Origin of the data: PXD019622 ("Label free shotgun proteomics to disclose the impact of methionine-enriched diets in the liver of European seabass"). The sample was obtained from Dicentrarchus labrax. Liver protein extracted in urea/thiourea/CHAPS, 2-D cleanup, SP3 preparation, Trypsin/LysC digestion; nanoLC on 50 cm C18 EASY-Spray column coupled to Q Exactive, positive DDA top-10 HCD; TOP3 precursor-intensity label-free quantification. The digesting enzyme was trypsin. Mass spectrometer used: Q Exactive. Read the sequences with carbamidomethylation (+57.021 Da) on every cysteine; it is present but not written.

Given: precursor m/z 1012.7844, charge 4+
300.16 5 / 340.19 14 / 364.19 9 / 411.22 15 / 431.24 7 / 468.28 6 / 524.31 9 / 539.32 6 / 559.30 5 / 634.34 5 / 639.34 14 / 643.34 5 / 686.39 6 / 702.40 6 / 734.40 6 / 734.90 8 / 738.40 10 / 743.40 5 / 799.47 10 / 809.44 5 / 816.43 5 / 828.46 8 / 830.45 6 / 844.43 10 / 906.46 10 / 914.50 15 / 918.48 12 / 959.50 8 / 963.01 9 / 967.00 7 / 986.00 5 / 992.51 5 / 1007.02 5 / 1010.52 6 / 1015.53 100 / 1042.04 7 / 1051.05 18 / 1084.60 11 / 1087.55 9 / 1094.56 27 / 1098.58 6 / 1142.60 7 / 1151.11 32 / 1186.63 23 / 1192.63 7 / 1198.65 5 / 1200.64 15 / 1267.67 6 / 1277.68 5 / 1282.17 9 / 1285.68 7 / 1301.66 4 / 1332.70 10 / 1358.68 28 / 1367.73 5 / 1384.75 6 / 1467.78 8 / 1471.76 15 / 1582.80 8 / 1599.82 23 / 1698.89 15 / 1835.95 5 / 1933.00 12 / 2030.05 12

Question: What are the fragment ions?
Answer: y7+ 828.46 | y8+ 959.50 | y9+ 1087.55 | y10+ 1186.63 | y11+ 1301.66 | y12+ 1358.68 | y13+ 1471.76 | y14+ 1599.82 | y15+ 1698.89 | y16+ 1835.95 | y16++ 918.48 | y17+ 1933.00 | y17++ 967.00 | y18+ 2030.05 | y18++ 1015.53 | y19++ 1051.05 | y20++ 1094.56 | y21++ 1151.11 | y22++ 1200.64 | y23++ 1282.17 | y24++ 1332.70 | b6+ 686.39 | b7+ 799.47 | b8+ 914.50 | b10+ 1084.60 | b11+ 1198.65 | b12+ 1285.68 | b12++ 643.34 | b13+ 1384.75 | b14++ 743.40 | y14-NH3+ 1582.80 | y18-NH3++ 1007.02 | y19-H2O++ 1042.04 | y21-NH3++ 1142.60 | b12-H2O+ 1267.67 | b12-H2O++ 634.34 | b13-NH3+ 1367.73 | b14-H2O+ 1467.78 | b14-H2O++ 734.40 | b21-NH3++ 1098.58 | internal-AID 300.16 | internal-PLE 340.19 | internal-VTY 364.19 | internal-PLEA 411.22 | internal-PPHV 431.24 | internal-KPLE 468.28 | internal-PLEAI 524.31 | internal-PPHVQ 559.30 | internal-PLEAID 639.34 | b14-H2O++ iso1 734.90

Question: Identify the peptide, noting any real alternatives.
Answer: FKPLEAIDVANSVTYVLSAPPHVQIGDVQMRPVEQLS, probability 99%